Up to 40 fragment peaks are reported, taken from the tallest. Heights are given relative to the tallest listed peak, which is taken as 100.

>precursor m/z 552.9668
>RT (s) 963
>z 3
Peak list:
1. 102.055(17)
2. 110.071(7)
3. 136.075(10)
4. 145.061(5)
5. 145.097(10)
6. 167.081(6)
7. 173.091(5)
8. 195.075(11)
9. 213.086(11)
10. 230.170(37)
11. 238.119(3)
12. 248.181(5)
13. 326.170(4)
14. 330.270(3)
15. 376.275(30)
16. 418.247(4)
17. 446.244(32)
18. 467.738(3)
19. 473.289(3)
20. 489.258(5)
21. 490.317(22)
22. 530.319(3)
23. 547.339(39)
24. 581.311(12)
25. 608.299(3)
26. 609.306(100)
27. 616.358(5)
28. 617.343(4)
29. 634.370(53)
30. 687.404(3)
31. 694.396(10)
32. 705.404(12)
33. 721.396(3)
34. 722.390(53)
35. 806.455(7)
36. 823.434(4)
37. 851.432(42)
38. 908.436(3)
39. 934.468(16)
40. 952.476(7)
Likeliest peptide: (+229.16)-SEYIETASGNK(+229.16) [0.99]
Mods: a TMT 6/10/11-plex tag on the N-terminus and a TMT 6/10/11-plex tag on K11 | Molecular formula: C66[13C]8H119N15[15N]2O25 | Calculated mass: 1655.8772 Da | Precursor mass error: +0.8 ppm | Matched intensity: 88% | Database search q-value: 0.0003 | Stretches of unproven order: S1-E2
Peak assignments: 609.306 is b_3, 722.390 is b_4, 634.370 is y_4, 851.432 is b_5, 547.339 is y_3, 230.170 is whole tag, 446.244 is b_2, 376.275 is y_1, 490.317 is y_2, 102.055 is imm E, 934.468 is b_6-H2O, 705.404 is y_5, 581.311 is a_3, 136.075 is imm Y, 694.396 is a_4, 145.097 is int TA-CO, 952.476 is b_6, 806.455 is y_6, 616.358 is y_4-H2O, 145.061 is int SG, 173.091 is int TA, 418.247 is a_2, 823.434 is a_5, 617.343 is y_4-NH3, 687.404 is y_5-H2O, 473.289 is y_2-NH3

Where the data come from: Derived from Gallus gallus. Enzyme used for proteolysis: trypsin. Mass spectrometer: Q Exactive Plus. Fragmentation method: HCD.